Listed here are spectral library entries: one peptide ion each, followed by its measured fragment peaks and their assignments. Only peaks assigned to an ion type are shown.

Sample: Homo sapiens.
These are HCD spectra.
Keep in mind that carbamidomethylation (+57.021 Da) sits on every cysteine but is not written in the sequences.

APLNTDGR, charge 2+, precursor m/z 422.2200
772.399 (int. 0.13) "y7"
675.347 (int. 0.98) "y6"
658.324 (int. 0.07) "y6-NH3"
657.331 (int. 0.01) "y6-H2O"
562.262 (int. 1.00) "y5"
545.235 (int. 0.12) "y5-NH3"
544.253 (int. 0.05) "y5-H2O"
541.265 (int. 0.05) "internal PLNTD"
448.219 (int. 0.18) "y4"
413.710 (int. 0.03) "p-NH3++"
386.704 (int. 0.54) "y7++"
378.191 (int. 0.08) "y7-NH3++"
347.169 (int. 0.07) "y3"
330.141 (int. 0.02) "y3-NH3"
325.189 (int. 0.06) "internal PLN"
282.183 (int. 0.04) "b3"
264.172 (int. 0.02) "b3-H2O"
232.142 (int. 0.50) "y2"
215.116 (int. 0.04) "y2-NH3"
211.146 (int. 0.18) "internal PL"
183.151 (int. 0.37) "internal PL-CO"
175.120 (int. 0.07) "y1"
169.098 (int. 0.31) "b2"
158.093 (int. 0.04) "y1-NH3"
141.103 (int. 0.34) "a2"
Match probability: 90%

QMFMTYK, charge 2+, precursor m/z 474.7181
820.366 (int. 0.08) "y6"
689.330 (int. 0.70) "y5"
621.249 (int. 0.08) "b5-H2O"
542.263 (int. 0.54) "y4"
524.252 (int. 0.12) "y4-H2O"
520.204 (int. 0.17) "b4-H2O"
465.713 (int. 0.77) "p-H2O++"
411.222 (int. 0.77) "y3"
390.145 (int. 0.26) "b3-NH3"
389.162 (int. 0.18) "b3-H2O"
380.161 (int. 0.12) "internal FMT"
362.151 (int. 0.18) "internal FMT-H2O"
345.169 (int. 0.08) "y5++"
310.175 (int. 0.52) "y2"
292.164 (int. 0.09) "y2-H2O"
279.115 (int. 0.11) "internal MF"
251.120 (int. 0.17) "internal MF-CO"
243.078 (int. 0.08) "b2-NH3"
242.095 (int. 0.26) "b2-H2O"
232.111 (int. 0.11) "a2"
147.112 (int. 0.59) "y1"
136.075 (int. 0.33) "Imm-Y"
130.086 (int. 0.31) "y1-NH3"
129.102 (int. 0.41) "y1-H2O"
120.081 (int. 1.00) "Imm-F"
Match probability: 99%